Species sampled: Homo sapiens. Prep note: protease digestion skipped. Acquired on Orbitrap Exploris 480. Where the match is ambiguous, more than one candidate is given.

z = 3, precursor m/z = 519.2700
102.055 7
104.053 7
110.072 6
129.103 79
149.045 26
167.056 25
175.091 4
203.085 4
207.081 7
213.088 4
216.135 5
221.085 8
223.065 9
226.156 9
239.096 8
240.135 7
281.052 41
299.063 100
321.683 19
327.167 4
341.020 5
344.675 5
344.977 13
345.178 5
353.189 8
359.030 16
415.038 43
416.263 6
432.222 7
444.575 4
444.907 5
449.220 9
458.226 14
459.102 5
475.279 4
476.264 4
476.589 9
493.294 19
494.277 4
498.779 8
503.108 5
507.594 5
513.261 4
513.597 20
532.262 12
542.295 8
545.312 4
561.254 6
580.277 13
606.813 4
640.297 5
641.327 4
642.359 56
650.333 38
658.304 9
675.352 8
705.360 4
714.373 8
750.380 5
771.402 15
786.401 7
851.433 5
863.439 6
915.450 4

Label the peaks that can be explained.
207.08 y2 +MG; 580.28 y6; 750.38 y8 +GI; 851.43 y9 +T; 532.26 y11²⁺ +PD; 650.33 y13²⁺ +VH; 493.29 b4; 705.36 b6 +PD; 353.19 b6²⁺; 863.44 b8 +TG; 432.22 b8²⁺; 675.35 b13²⁺; 641.33 y13-H2O²⁺; 240.14 b2-NH3; 475.28 b4-H2O; 476.26 b4-NH3; 344.68 b6-NH3²⁺; 513.26 p-H2O³⁺; 513.60 p-NH3³⁺; 345.18 int. GISS; 104.05 imm. M; 110.07 imm. H

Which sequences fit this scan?
KQVHPDTGISSKAMG - very high, 99%